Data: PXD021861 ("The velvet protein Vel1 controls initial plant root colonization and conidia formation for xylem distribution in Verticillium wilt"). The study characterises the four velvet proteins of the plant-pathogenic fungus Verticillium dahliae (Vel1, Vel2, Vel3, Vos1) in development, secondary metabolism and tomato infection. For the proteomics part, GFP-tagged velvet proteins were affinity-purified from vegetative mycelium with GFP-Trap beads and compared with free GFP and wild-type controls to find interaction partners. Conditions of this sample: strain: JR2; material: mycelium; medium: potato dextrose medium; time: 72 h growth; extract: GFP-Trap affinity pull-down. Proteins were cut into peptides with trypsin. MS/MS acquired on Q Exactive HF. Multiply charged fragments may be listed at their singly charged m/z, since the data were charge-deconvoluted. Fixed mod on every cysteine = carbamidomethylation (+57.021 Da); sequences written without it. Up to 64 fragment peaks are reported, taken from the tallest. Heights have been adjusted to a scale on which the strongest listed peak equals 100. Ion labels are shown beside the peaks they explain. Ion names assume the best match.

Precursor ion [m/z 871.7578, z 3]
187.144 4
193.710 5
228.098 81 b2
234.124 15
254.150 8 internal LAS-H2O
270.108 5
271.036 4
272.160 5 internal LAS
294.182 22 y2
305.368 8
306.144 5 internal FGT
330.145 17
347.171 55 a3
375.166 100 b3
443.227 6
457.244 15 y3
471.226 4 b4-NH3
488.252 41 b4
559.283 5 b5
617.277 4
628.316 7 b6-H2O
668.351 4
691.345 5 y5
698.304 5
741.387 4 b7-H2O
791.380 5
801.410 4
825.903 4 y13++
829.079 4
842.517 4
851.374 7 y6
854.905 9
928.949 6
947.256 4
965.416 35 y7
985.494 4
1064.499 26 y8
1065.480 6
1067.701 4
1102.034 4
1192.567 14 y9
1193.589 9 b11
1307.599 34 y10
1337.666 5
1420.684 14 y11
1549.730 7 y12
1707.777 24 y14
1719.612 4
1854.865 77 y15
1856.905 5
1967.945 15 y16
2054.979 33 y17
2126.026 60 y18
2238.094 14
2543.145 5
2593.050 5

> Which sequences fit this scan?
1. (+42.01)-ANFLASIFGTELDKVNCSFYFK | 99%

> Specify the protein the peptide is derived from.
Splicing factor U2AF 23 kDa subunit (BJF96_g2076, A0A2J8CCJ3), residues 2 to 23.

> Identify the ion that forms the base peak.
The ion observed at m/z 375.166 is b3. It represents the first 3 residues (ANF), charge 1+.

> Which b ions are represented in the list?
b2, b3, b4, b5 and b11.